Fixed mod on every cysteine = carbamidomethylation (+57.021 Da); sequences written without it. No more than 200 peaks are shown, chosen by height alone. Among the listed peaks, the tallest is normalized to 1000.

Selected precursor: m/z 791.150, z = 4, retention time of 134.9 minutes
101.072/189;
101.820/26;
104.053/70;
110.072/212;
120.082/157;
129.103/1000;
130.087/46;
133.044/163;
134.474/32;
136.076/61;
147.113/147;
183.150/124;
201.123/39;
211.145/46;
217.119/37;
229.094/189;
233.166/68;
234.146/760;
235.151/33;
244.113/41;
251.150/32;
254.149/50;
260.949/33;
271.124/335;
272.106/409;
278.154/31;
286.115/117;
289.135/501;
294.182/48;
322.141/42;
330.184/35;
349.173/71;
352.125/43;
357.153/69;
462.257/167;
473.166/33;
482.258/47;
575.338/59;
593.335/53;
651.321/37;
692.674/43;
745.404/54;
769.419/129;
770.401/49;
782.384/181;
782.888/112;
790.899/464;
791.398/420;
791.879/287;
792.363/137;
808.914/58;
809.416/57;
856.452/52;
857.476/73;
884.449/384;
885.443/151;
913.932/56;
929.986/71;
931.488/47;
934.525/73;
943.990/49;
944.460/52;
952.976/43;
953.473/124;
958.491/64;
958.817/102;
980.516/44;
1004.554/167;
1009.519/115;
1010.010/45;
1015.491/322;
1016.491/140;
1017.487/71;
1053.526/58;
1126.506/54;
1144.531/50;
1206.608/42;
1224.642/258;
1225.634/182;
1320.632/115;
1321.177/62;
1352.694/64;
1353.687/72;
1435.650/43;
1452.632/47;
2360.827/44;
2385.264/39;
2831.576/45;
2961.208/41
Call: CKPPLSSPILELHSEDTLQMDGHILDSK via the M+1 peak
Reliability: 65%
Other candidates: CKPPLSSPILELHSEDTLQ(+0.98)MDGHILDSK (prob. 25%)
Protein match: Leucine carboxyl methyltransferase 1 (LCMT1, Q9UIC8); Protein's organism: Homo sapiens; Measured neutral mass: 3160.571 Da (M+1 peak)
Identified fragments (best match): 129.103 [y1-H2O+]; 234.146 [y2+]; 289.135 [b2+]; 790.899 [prec++++]; 272.106 [b2-NH3+]; 884.449 [y8+]; 271.124 [b2-H2O+]; 1015.491 [y9+]; 110.072 [immonium H]; 101.072 [immonium Q]; 462.257 [y4+]; 133.044 [a1+]; 147.113 [y1+]; 1016.491 [y9+ M+1]; 769.419 [y7+]; 953.473 [b17++ M+1]; 183.150 [internal PL-CO]; 1009.519 [b18++]; 349.173 [y3+]; 1017.487 [y9+ M+2]; 104.053 [immonium M]; 575.338 [y5+]; 944.460 [b17-NH3++]; 482.258 [b9-NH3++]; 130.087 [y1-NH3+]; 211.145 [internal PL]; 952.976 [b17++]; 201.123 [internal LS]; 217.119 [y2-NH3+]; 235.151 [y2+ M+1]; 251.150 [internal LH]

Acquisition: Species: Homo sapiens. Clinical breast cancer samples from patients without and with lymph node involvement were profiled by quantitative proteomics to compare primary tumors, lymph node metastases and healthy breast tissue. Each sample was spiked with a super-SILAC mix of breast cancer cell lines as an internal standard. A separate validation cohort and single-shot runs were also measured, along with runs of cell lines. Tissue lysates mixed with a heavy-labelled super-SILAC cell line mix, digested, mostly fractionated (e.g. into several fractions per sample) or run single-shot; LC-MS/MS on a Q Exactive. Conditions of this sample: material: cell line. Protease used: trypsin. Tandem mass spectra were obtained by HCD.